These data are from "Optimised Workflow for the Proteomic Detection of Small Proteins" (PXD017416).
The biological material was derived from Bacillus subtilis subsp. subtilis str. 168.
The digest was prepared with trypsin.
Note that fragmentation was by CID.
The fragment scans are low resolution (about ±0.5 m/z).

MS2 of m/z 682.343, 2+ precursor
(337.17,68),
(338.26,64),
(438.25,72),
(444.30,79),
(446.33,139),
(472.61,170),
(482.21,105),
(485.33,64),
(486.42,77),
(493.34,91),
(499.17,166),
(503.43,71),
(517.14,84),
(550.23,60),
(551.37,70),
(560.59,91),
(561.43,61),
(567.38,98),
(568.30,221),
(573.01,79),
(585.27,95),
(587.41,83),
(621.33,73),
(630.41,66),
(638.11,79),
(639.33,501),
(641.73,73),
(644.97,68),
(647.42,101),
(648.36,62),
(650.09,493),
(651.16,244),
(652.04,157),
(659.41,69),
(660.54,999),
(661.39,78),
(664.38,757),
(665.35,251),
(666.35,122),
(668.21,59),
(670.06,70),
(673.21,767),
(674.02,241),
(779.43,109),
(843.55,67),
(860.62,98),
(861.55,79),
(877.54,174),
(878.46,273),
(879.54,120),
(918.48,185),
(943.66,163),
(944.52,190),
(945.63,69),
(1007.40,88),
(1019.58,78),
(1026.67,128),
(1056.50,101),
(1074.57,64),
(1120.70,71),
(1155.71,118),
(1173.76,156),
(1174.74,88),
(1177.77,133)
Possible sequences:
  [Carbamyl]-AAENGVLYGTPTK (confidence 0.70)
Observed mass: 1362.671 Da
Fragment assignments:
  446.33 y4
  485.33 y5-H2O
  503.43 y5
  568.30 b6-NH3
  585.27 b6
  666.35 y6
  673.21 p-H2O^2+
  779.43 y7
  843.55 b8-H2O
  878.46 y8
  879.54 y8 M+1
  918.48 b9
  1019.58 b10